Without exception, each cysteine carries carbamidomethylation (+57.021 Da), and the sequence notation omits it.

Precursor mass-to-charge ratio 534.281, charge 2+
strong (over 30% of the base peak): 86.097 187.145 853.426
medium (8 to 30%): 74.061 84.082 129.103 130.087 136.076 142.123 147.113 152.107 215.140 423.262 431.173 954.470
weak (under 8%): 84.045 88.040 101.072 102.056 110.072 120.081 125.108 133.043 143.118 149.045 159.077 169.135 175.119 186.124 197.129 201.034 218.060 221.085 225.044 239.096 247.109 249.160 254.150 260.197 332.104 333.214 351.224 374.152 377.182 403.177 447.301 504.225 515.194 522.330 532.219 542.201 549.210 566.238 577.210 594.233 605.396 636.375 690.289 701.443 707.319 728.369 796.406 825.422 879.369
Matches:
* LTGCNVYLK	99%
Chemical formula: C47H78N12O14S
Matched intensity: 73%
Bonds covered: 8 of 8
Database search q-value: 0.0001
Organism: Gibberella zeae
Measured neutral mass: 1066.547 Da
Residues the ladder does not order: none
Identified fragments: [(86.097, "L/I immonium"), (853.426, "y7"), (187.145, "a2"), (147.113, "y1"), (129.103, "y1-H2O"), (423.262, "y3"), (954.470, "y8"), (84.082, "K-NH3 immonium"), (215.140, "b2"), (74.061, "T immonium"), (136.076, "Y immonium"), (130.087, "y1-NH3"), (431.173, "internal GCNV"), (260.197, "y2"), (636.375, "y5"), (796.406, "y6"), (332.104, "internal GCN"), (218.060, "internal GC"), (254.150, "b3-H2O"), (522.330, "y4"), (377.182, "internal NVY"), (159.077, "internal TG"), (197.129, "b2-H2O"), (374.152, "internal CNV"), (133.043, "C(cam) immonium")]

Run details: The sample material stems from Fusarium graminearum. Sample details: extract: stress granule-enriched fraction. Protein cleavage by trypsin. Measured on Q Exactive.